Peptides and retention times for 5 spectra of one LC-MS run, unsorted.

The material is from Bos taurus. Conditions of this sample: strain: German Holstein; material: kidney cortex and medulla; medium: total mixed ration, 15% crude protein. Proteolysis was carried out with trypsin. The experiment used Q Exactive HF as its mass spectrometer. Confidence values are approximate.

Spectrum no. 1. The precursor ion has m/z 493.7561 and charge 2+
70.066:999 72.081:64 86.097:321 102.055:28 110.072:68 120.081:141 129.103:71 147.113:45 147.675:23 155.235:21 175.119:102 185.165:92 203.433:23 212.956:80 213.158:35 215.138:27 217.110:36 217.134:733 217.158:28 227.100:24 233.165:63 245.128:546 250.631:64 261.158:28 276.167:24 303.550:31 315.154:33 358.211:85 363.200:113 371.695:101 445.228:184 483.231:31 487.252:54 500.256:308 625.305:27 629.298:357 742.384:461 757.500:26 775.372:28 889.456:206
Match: PFIEHSTR
Estimated confidence: 0.99
Assigned peaks:
70.066  immonium P
86.097  immonium L/I
102.055  immonium E
110.072  immonium H
120.081  immonium F
175.119  y(1)
217.134  a(2)
233.165  internal FI-CO
245.128  b(2)
250.631  y(4)++
261.158  internal FI
276.167  y(2)
315.154  y(5)++
358.211  b(3)
363.200  y(3)
371.695  y(6)++
445.228  y(7)++
483.231  y(4)-NH3
487.252  b(4)
500.256  y(4)
629.298  y(5)
742.384  y(6)
889.456  y(7)
RT (min): 31.1

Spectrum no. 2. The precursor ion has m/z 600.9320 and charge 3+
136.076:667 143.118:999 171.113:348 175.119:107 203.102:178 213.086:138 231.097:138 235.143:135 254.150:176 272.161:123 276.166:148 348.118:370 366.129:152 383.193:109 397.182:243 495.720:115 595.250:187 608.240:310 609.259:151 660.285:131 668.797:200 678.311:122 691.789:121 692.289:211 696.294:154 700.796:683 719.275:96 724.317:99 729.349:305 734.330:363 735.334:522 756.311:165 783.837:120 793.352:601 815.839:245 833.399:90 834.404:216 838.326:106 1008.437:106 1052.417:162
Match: GLTEPNHGSDPSGM(ox)ETR
Estimated confidence: 0.99
Assigned peaks:
143.118  a(2)
171.113  b(2)
175.119  y(1)
203.102  internal TE-CO
213.086  internal DP
231.097  internal TE
254.150  b(3)-H2O
272.161  b(3)
276.166  y(2)
383.193  b(4)-H2O
397.182  y(7)++
495.720  b(10)-H2O++
595.250  y(11)++
608.240  internal PNHGSD
609.259  y(5)
668.797  y(13)-CH4SO++
691.789  y(13)-H2O++
692.289  y(13)-NH3++
696.294  y(6)
700.796  y(13)++
729.349  y(7)-CH4SO
756.311  y(14)-H2O++
783.837  y(15)-CH4SO++
793.352  y(7)
815.839  y(15)++
1008.437  b(10)
1052.417  y(10)
RT (min): 20.3

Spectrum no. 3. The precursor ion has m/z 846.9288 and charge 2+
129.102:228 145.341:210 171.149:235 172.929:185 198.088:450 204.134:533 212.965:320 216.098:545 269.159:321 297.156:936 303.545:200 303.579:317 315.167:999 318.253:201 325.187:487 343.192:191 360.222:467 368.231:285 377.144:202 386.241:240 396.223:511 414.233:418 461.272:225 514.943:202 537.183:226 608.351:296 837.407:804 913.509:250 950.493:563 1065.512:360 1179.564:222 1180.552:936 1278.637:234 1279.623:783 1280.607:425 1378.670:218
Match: GASVVVN(deam)DLGGDFTGVGK
Estimated confidence: 0.95
Assigned peaks:
129.102  y(1)-H2O
198.088  b(3)-H2O
204.134  y(2)
216.098  b(3)
297.156  b(4)-H2O
315.167  b(4)
343.192  y(4)-NH3
360.222  y(4)
377.144  internal GGDF
386.241  a(5)
396.223  b(5)-H2O
414.233  b(5)
461.272  y(5)
608.351  y(6)
837.407  y(9)
950.493  y(10)
1065.512  y(11)
1180.552  y(12)
1279.623  y(13)
1378.670  y(14)
RT (min): 64.7

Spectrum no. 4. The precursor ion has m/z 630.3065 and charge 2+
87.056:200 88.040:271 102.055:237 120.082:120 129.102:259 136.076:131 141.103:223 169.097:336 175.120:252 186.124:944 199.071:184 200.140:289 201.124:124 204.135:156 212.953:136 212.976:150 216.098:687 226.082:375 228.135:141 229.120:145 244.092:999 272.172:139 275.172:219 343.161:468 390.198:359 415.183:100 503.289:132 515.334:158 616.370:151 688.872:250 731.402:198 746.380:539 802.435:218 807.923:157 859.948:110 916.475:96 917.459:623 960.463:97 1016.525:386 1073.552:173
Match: NEVDADLIN(deam)AGK
Estimated confidence: 0.99
Assigned peaks:
87.056  a(1)
88.040  immonium D
102.055  immonium E
129.102  y(1)-H2O
186.124  y(2)-H2O
201.124  internal EV-CO
204.135  y(2)
216.098  a(2)
226.082  b(2)-H2O
229.120  internal EV
244.092  b(2)
275.172  y(3)
343.161  b(3)
390.198  y(4)
415.183  internal EVDA
503.289  y(5)
616.370  y(6)
731.402  y(7)
802.435  y(8)
917.459  y(9)
1016.525  y(10)
RT (min): 47.6

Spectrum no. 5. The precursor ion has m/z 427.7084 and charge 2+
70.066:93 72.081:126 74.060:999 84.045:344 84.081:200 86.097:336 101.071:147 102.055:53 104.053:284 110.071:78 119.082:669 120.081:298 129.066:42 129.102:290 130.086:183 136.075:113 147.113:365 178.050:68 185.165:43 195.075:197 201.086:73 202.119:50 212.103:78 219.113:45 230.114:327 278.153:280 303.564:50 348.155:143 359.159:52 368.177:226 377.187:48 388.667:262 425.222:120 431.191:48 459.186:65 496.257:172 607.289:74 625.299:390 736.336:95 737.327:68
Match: TQEAFMK
Estimated confidence: 0.99
Assigned peaks:
74.060  a(1)
84.045  immonium E-H2O
84.081  immonium K-NH3
101.071  immonium Q
102.055  immonium E
104.053  immonium M
120.081  immonium F
129.102  y(1)-H2O
130.086  y(1)-NH3
147.113  y(1)
201.086  internal EA
202.119  a(2)
212.103  b(2)-H2O
219.113  internal AF
230.114  b(2)
278.153  y(2)
348.155  internal EAF
359.159  b(3)
368.177  y(6)-H2O++
377.187  y(6)++
425.222  y(3)
496.257  y(4)
607.289  y(5)-H2O
625.299  y(5)
736.336  y(6)-NH3
RT (min): 26.1